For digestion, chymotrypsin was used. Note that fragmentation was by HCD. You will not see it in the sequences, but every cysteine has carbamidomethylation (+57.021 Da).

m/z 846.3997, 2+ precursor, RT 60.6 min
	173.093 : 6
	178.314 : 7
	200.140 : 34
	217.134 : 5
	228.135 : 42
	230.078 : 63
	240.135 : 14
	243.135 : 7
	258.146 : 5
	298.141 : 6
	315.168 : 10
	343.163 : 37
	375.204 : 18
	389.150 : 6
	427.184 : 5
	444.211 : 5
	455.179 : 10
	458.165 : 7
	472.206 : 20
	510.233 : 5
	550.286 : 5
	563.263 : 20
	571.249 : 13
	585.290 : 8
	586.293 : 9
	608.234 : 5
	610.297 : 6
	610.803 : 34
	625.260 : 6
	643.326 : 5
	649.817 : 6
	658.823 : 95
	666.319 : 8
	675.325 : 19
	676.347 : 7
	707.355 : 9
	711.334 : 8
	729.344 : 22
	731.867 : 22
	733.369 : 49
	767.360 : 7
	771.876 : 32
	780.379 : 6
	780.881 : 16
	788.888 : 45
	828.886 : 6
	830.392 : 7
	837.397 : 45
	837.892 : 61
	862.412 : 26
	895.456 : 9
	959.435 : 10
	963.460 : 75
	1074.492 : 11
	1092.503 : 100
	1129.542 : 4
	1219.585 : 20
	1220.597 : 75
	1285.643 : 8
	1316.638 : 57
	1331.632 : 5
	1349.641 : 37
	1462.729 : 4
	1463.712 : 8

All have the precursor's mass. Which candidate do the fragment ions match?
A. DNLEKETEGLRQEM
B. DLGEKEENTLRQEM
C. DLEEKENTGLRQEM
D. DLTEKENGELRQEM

Pick A, DNLEKETEGLRQEM.

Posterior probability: 0.99
Fragment ions: 200.140 is int(NL-CO), 228.135 is int(NL), 230.078 is b2, 240.135 is int(EK-H2O), 243.135 is int(LE), 258.146 is int(EK), 315.168 is a3, 343.163 is b3, 389.150 is y3-H2O, 444.211 is a4, 455.179 is b4-NH3, 472.206 is b4, 563.263 is y4, 610.803 is y10(2+), 643.326 is b11(2+), 666.319 is y11-H2O(2+), 675.325 is y11(2+), 676.347 is y5, 707.355 is b12(2+), 711.334 is b6-H2O, 729.344 is b6, 731.867 is y12(2+), 733.369 is y6, 771.876 is b13(2+), 780.379 is y13-NH3(2+), 788.888 is y13(2+), 830.392 is b7, 837.397 is precursor-H2O(2+), 837.892 is precursor-NH3(2+), 862.412 is y7, 959.435 is b8, 963.460 is y8, 1074.492 is y9-H2O, 1092.503 is y9, 1129.542 is b10, 1220.597 is y10, 1285.643 is b11, 1331.632 is y11-H2O, 1349.641 is y11, 1462.729 is y12